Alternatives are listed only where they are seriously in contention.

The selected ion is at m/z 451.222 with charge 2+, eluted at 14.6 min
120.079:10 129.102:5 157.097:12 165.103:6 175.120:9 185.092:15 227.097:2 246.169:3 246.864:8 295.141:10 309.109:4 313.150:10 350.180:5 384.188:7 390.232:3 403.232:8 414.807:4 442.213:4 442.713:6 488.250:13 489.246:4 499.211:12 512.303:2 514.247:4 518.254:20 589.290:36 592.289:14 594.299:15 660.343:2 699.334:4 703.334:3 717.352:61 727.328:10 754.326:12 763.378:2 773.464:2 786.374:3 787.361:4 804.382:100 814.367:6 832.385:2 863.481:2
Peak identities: y7 (804.382), y6 (717.352), y5 (589.290), y4 (518.254), b2 (185.092), b6-18 (594.299), a2 (157.097), b5 (499.211), b3-18 (295.141), b3 (313.150), b7 (727.328), y1 (175.120), y3 (403.232), b4 (384.188), precursor-17^2 (442.713), y6-18^2 (350.180), precursor-18^2 (442.213), y6-18 (699.334), y7-17 (787.361), y7-18 (786.374)
Likeliest peptide: PSQADLDR, 0.99
Mods: none
Monoisotopic mass: 900.4301 Da
Bonds covered: 6 of 7
Protein match: Serine/threonine-protein phosphatase (CEY00_Acc14167, A0A2R6QR10)
Neutral mass: 900.429 Da
Order not fixed by the main ion series: L6-D7

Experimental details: The sample was prepared from Actinidia chinensis. Experimental condition: material: extracellular vesicles from pollen; treatment: germinated pollen; medium: germination medium (10% sucrose, boric acid, calcium nitrate). The protease here was trypsin. Which instrument? TripleTOF 6600.